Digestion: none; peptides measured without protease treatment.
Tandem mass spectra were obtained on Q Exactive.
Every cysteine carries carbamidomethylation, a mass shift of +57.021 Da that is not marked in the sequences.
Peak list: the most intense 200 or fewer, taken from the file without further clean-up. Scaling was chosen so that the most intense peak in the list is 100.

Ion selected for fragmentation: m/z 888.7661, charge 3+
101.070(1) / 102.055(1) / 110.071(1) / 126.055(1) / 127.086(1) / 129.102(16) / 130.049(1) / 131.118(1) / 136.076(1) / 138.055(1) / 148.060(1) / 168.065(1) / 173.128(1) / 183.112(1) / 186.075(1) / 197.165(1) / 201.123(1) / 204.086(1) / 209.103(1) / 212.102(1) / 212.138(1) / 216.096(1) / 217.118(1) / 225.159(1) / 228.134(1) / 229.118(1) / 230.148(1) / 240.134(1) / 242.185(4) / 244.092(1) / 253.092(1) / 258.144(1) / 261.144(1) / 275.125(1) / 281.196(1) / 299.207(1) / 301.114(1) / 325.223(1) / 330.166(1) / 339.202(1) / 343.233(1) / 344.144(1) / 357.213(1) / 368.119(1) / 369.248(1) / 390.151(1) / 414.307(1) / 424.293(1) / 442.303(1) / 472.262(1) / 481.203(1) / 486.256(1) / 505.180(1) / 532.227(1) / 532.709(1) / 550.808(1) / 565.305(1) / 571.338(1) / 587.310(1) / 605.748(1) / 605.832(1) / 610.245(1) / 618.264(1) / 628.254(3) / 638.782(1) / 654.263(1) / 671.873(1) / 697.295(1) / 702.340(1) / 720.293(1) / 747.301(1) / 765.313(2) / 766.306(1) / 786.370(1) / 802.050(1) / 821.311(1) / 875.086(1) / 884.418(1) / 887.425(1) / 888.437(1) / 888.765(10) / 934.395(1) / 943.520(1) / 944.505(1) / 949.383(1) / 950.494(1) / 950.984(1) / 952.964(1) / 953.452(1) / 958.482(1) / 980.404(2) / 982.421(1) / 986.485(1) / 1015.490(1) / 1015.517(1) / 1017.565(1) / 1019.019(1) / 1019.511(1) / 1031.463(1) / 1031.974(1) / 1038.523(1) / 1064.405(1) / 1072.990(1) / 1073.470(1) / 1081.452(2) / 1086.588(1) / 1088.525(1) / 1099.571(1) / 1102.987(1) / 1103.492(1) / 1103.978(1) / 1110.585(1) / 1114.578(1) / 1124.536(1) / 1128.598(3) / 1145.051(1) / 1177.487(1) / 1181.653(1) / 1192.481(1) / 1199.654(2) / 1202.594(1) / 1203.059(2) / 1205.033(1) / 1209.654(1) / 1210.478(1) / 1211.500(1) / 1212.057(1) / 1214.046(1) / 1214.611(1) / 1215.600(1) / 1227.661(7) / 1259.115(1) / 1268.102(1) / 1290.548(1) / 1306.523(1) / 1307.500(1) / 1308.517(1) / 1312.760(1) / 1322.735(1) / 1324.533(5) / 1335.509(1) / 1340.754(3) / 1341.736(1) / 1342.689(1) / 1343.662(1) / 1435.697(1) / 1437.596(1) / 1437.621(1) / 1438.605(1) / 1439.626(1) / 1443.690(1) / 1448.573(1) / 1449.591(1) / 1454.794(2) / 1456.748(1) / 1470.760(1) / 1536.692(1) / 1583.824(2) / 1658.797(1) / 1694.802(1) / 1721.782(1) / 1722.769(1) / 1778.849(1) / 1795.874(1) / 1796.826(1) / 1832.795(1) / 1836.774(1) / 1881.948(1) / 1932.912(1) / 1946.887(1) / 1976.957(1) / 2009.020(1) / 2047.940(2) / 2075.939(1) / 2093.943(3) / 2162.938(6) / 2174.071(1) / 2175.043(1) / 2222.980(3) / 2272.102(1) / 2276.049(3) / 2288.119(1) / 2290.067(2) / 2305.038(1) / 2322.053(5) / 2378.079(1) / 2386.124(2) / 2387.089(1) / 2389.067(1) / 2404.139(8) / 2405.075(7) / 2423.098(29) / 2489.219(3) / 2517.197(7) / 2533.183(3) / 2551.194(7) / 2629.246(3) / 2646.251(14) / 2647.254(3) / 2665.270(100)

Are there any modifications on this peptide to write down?
None.

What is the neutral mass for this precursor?
2663.276 Da, where the mass equals 3 times (m/z − 1.00728).

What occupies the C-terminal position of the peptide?
Residue: glutamate (E).

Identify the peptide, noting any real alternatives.
1. IKTVETRDGQVINETSQHHDDLE: confident, 99%

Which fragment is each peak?
101.070 [immonium Q], 102.055 [immonium E], 110.071 [immonium H], 130.049 [y1-H2O+], 148.060 [y1+], 173.128 [int. TV-CO], 183.112 [int. TV-H2O], 201.123 [int. TV], 212.138 [int. KT-H2O], 216.096 [int. SQ], 225.159 [b2-NH3+], 228.134 [int. QV], 229.118 [int. VE], 230.148 [int. KT], 242.185 [b2+], 244.092 [int. NE], 253.092 [int. HD], 261.144 [y2+], 275.125 [int. HH], 301.114 [int. DGQ], 325.223 [b3-H2O+], 330.166 [int. TVE], 343.233 [b3+], 344.144 [int. DDL], 368.119 [int. HDD], 390.151 [int. HHD], 414.307 [a4+], 424.293 [b4-H2O+], 442.303 [b4+], 472.262 [b8++], 481.203 [int. HDDL], 505.180 [int. HHDD], 532.227 [y9-H2O++], 571.338 [b5+], 605.748 [y10++], 610.245 [y5-H2O+], 628.254 [y5+], 654.263 [y11-NH3++], 747.301 [y6-H2O+], 765.313 [y6+], 888.765 [precursor+++], 943.520 [b8+], 950.494 [b17++], 980.404 [y8+], 1019.019 [b18++], 1081.452 [y9+], 1102.987 [y19-H2O++], 1103.492 [y19-NH3++], 1110.585 [b10-H2O+], 1128.598 [b10+], 1145.051 [b20++], 1192.481 [y10-H2O+], 1209.654 [b11-H2O+], 1212.057 [y21++], 1227.661 [b11+], 1259.115 [b22++], 1306.523 [y11-H2O+], 1307.500 [y11-NH3+], 1312.760 [a12+], 1322.735 [b12-H2O+], 1324.533 [y11+], 1340.754 [b12+], 1437.621 [y12+], 1454.794 [b13+], 1536.692 [y13+], 1583.824 [b14+], 1881.948 [b17-H2O+], 2075.939 [y18-H2O+], 2093.943 [y18+], 2174.071 [b19+], 2222.980 [y19+], 2272.102 [b20-NH3+], 2305.038 [y20-NH3+], 2322.053 [y20+], 2386.124 [b21-H2O+], 2404.139 [b21+], 2405.075 [y21-H2O+], 2423.098 [y21+], 2533.183 [y22-H2O+], 2551.194 [y22+]

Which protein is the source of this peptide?
Vimentin (Vim, P20152), residues 444 to 466.